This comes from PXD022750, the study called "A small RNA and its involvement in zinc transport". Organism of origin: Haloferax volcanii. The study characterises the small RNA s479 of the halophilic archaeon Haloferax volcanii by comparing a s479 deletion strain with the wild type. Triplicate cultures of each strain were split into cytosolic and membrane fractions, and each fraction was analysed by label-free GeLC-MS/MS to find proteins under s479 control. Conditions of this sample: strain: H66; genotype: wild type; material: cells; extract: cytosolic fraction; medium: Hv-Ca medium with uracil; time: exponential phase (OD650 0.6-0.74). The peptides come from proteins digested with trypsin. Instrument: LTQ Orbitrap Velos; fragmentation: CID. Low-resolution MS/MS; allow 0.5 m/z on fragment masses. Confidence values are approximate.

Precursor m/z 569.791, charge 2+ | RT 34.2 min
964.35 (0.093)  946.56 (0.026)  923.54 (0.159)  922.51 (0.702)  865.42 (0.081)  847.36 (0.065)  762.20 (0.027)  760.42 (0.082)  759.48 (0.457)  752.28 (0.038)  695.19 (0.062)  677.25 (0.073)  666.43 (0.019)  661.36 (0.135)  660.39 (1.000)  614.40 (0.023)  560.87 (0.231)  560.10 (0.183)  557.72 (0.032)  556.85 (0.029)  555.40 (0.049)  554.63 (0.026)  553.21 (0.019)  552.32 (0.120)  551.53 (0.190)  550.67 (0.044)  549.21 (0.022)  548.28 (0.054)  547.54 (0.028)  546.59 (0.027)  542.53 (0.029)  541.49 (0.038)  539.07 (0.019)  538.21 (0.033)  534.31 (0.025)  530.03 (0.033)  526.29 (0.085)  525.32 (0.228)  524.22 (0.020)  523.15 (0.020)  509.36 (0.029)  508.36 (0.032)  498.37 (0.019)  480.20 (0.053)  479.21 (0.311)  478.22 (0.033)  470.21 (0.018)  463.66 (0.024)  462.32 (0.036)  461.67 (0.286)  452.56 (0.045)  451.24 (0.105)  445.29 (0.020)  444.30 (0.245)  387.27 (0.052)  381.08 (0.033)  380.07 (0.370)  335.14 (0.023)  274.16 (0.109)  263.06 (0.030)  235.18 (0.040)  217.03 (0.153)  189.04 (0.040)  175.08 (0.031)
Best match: SEYVSEGIVR - 0.99
Modifications: none
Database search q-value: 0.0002
Order taken from the database: S1-E2, S5-E6
What each peak is: 175.08: y1, 274.16: y2, 387.27: y3, 444.30: y4, 660.39: y6, 759.48: y7, 922.51: y8, 461.67: y8++, 217.03: b2, 380.07: b3, 479.21: b4, 695.19: b6, 752.28: b7, 865.42: b8, 964.35: b9, 555.40: y5-H2O, 548.28: b5-H2O, 677.25: b6-H2O, 847.36: b8-H2O, 189.04: a2, 451.24: a4, 538.21: a5, 560.87: parent-H2O++, 381.08: b3 13C, 445.29: y4 13C, 480.20: b4 13C, 549.21: b5-H2O 13C, 661.36: y6 13C, 760.42: y7 13C, 923.54: y8 13C